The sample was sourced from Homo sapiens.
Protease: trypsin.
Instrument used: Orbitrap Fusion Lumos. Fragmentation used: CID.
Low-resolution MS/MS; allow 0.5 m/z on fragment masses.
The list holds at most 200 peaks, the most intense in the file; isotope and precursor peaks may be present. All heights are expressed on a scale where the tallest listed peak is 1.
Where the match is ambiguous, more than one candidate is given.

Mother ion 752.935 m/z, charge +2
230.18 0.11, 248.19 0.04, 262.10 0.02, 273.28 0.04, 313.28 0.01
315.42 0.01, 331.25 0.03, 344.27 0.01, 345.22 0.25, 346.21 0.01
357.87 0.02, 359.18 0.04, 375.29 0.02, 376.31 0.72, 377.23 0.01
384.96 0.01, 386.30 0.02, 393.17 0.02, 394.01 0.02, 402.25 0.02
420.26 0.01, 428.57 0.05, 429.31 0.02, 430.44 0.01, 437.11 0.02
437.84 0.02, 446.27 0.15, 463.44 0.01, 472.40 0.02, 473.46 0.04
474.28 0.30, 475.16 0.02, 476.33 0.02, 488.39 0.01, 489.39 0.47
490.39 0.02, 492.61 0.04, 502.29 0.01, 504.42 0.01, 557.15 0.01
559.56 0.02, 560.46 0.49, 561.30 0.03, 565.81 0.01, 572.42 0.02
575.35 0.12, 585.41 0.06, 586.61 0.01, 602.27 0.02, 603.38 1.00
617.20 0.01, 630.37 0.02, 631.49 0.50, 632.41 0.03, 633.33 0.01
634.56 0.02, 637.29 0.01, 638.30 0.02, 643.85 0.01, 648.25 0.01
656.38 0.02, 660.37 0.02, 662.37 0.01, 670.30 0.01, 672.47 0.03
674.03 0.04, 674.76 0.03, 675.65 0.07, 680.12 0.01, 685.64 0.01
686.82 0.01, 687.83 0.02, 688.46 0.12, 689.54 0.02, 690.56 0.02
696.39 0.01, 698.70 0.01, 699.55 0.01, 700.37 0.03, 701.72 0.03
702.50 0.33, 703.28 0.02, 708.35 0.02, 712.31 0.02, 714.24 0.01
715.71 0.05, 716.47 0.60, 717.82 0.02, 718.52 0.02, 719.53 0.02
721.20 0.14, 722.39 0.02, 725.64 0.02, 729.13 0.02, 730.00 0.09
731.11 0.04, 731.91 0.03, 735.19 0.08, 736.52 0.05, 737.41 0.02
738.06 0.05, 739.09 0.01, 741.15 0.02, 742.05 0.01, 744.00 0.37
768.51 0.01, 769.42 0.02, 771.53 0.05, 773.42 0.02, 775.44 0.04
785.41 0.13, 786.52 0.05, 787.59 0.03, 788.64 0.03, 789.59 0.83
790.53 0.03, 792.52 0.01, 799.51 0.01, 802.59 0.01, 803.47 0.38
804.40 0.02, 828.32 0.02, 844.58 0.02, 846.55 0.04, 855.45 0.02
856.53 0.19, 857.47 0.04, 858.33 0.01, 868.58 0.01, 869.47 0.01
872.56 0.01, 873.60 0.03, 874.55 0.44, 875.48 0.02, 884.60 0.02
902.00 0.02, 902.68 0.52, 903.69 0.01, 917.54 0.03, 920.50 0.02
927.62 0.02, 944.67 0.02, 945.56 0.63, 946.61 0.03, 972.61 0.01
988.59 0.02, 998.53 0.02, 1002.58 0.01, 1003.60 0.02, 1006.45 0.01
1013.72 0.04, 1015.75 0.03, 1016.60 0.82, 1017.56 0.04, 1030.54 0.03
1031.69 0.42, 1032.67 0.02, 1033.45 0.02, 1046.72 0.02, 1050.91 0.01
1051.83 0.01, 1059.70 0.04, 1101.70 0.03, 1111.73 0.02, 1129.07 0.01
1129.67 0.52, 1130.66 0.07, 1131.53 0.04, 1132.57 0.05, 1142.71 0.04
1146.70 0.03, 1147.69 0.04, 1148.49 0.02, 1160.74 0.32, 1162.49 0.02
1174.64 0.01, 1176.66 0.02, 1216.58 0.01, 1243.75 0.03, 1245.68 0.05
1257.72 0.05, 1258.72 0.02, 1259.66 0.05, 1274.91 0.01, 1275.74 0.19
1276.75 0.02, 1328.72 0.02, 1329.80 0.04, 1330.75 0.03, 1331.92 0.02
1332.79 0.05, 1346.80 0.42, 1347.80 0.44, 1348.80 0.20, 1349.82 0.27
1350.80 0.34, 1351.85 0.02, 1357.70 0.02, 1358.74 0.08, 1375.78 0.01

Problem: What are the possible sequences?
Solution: [+229.1629]-DEEISAAAIK[+229.1629]
ID confidence: 99%

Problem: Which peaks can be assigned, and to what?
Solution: b1 345.22, y1 376.31, y1 iso1 377.23, a2 446.27, b2 474.28, b2 iso1 475.16, y2 489.39, y2 iso1 490.39, y3 560.46, y3 iso1 561.30, a3 575.35, b3-18 585.41, b3-18 iso1 586.61, b3 603.38, y4 631.49, y4 iso1 632.41, a4 688.46, y5 702.50, b4 716.47, precursor-18^2+ 744.00, y6-18 771.53, a5 775.44, b5-18 785.41, b5-18 iso1 786.52, y6 789.59, y6 iso1 790.53, b5 803.47, b5 iso1 804.40, a6 846.55, b6-18 856.53, b6-18 iso1 857.47, b6 874.55, b6 iso1 875.48, y7-18 884.60, y7 902.68, y7 iso1 903.69, a7 917.54, b7-18 927.62, b7 945.56, b7 iso1 946.61, a8 988.59, b8-18 998.53, y8-18 1013.72, b8 1016.60, b8 iso1 1017.56, y8 1031.69, y8 iso1 1032.67, a9 1101.70, b9 1129.67, b9 iso1 1130.66, y9-18 1142.71, y9 1160.74

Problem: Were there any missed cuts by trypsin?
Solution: There are none.

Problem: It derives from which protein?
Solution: Rho-associated protein kinase 2 (ROCK2, O75116), residues 1008 to 1017.

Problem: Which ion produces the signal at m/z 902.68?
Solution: m/z 902.68 is due to y7, that is, the last 7 residues (ISAAAIK), charge 1+.

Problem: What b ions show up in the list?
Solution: b1, b2, b3, b4, b5, b6, b7, b8 and b9.